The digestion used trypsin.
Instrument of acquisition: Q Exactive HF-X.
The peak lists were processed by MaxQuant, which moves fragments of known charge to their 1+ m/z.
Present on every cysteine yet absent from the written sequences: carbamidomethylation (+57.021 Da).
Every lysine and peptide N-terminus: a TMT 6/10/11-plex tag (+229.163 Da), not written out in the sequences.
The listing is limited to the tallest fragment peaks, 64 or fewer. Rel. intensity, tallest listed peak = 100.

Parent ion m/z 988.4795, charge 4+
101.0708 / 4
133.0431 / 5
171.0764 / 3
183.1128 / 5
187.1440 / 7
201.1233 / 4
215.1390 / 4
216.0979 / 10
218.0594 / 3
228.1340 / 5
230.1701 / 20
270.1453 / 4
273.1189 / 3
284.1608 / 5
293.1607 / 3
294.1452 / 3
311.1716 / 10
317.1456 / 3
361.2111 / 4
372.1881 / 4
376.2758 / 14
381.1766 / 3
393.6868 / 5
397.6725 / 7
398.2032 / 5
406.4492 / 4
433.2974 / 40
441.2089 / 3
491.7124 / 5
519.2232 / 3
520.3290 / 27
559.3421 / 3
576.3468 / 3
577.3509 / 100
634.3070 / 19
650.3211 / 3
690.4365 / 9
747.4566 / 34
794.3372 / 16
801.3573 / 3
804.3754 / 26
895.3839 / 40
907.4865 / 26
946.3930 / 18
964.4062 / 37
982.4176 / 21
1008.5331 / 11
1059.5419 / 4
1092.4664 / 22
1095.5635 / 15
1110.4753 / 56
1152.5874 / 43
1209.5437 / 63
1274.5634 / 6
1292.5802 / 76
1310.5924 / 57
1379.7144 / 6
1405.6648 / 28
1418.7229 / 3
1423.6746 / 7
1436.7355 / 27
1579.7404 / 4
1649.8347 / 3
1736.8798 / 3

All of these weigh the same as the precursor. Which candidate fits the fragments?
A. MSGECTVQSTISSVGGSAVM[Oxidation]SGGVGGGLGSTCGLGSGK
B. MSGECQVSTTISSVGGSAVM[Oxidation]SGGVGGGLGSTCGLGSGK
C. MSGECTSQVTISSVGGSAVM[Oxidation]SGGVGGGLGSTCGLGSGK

Candidate C: MSGECTSQVTISSVGGSAVM[Oxidation]SGGVGGGLGSTCGLGSGK. Matched fragment ions of the b and y series: 21 for A, 20 for B and 23 for C.

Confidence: very strong, 99%
What each peak is:
* 101.07 = Q immonium
* 133.04 = C(cam) immonium
* 183.11 = int(VT-H2O)
* 187.14 = int(TI-CO)
* 201.12 = int(VT)
* 215.14 = int(TI)
* 216.10 = int(SQ)
* 218.06 = int(CG)
* 228.13 = int(QV)
* 230.17 = intact tag
* 273.12 = int(GGSA)
* 317.15 = int(TSQ)
* 361.21 = b1
* 376.28 = y1
* 433.30 = y2
* 520.33 = y3
* 559.34 = y4-H2O
* 577.35 = y4
* 634.31 = b4
* 690.44 = y5
* 747.46 = y6
* 794.34 = b5
* 895.38 = b6
* 907.49 = y7
* 964.41 = b7-H2O
* 982.42 = b7
* 1008.53 = y8
* 1092.47 = b8-H2O
* 1095.56 = y9
* 1110.48 = b8
* 1152.59 = y10
* 1209.54 = b9
* 1292.58 = b10-H2O
* 1310.59 = b10
* 1379.71 = y13
* 1405.66 = b11-H2O
* 1418.72 = y14-H2O
* 1423.67 = b11
* 1436.74 = y14
* 1579.74 = b13-H2O
* 1649.83 = y17
* 1736.88 = y18